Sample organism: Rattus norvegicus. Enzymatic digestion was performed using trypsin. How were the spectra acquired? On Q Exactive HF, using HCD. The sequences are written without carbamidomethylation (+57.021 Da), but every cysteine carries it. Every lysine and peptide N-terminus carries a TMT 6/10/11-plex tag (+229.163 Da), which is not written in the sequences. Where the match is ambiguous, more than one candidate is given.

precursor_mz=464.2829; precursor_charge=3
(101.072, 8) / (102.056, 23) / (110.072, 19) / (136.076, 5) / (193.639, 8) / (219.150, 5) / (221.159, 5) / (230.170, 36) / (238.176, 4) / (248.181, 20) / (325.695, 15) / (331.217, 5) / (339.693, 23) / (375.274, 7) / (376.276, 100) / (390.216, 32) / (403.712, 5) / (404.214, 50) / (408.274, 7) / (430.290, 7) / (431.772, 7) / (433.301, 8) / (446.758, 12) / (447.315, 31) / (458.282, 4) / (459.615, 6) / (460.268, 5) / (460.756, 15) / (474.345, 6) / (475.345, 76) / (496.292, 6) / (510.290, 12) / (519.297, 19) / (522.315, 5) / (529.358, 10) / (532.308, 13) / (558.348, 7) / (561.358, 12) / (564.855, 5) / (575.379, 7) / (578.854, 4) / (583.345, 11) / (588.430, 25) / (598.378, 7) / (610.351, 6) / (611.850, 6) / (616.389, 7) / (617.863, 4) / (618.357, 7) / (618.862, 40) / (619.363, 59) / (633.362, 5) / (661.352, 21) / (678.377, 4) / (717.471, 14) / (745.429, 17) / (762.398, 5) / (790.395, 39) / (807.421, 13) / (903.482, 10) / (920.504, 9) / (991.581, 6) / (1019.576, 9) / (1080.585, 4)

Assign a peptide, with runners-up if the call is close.
- VTVSEAQAK (near certain, 99%)

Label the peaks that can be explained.
- 376.276: y(1)
- 447.315: y(2)
- 575.379: y(3)
- 430.290: b(2)
- 529.358: b(3)
- 616.389: b(4)
- 745.429: b(5)
- 558.348: y(3)-NH3
- 598.378: b(4)-H2O
- 458.282: precursor-H2O^3+
- 101.072: Imm-Q
- 102.056: Imm-E
- 230.170: cleaved tag

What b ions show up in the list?
b2, b3, b4 and b5.

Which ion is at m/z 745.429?
The peak at m/z 745.429 is the ion b(5), which here means the first 5 residues (VTVSE), charge 1+.

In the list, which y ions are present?
y1, y2 and y3.

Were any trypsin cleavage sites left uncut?
None were missed.